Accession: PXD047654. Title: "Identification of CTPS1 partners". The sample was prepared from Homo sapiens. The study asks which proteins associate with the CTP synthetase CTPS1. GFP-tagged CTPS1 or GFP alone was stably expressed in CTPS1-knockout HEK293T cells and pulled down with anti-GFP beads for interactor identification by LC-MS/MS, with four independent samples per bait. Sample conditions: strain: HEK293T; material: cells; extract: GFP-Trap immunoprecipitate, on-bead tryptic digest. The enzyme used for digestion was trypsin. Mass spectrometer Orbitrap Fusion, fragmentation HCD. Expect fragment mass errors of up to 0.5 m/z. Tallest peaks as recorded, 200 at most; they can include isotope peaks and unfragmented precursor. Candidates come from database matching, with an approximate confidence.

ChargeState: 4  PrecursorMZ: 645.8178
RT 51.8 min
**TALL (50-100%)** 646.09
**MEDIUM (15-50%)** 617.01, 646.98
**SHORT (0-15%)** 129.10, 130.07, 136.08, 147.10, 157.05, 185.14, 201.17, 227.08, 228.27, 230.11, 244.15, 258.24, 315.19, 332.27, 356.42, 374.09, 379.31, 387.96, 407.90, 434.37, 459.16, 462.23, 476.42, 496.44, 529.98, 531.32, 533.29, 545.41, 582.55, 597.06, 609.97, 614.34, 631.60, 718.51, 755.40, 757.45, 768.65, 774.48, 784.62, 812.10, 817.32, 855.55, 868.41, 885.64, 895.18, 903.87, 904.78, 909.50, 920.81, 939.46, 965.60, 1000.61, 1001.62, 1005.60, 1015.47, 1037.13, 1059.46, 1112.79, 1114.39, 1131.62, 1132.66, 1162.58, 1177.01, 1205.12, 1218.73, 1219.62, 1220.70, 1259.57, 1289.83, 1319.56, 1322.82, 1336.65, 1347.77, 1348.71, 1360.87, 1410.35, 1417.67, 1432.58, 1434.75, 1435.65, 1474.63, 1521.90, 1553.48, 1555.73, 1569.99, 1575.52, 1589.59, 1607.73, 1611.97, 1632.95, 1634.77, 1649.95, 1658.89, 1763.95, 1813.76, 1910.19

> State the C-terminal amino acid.
R (arginine).

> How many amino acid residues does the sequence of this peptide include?
22 residues in total.

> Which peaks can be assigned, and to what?
| m/z | ion |
|---|---|
| 157.05 | y1-H2O+ |
| 230.11 | b2+ |
| 379.31 | y6++ |
| 387.96 | b6++ |
| 531.32 | y4+ |
| 533.29 | b4+ |
| 609.97 | y10++ |
| 617.01 | b11++ |
| 757.45 | y6+ |
| 768.65 | y13++ |
| 774.48 | b6+ |
| 784.62 | y20+++ |
| 812.10 | y14++ |
| 855.55 | y15++ |
| 868.41 | y7-NH3+ |
| 885.64 | y7+ |
| 895.18 | y16-H2O++ |
| 1000.61 | y8+ |
| 1001.62 | y8+ isotope |
| 1015.47 | y18-H2O++ |
| 1131.62 | y9+ |
| 1132.66 | y9+ isotope |
| 1218.73 | y10+ |
| 1219.62 | y10+ isotope |
| 1347.77 | y11+ |
| 1348.71 | y11+ isotope |
| 1434.75 | y12+ |

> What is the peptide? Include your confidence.
NDFRLQPSSTSESMDQLLNKNR 0.99

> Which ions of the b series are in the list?
b2, b4, b6 and b11.

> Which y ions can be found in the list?
y4, y6, y7, y8, y9, y10, y11, y12, y13, y14, y15 and y20.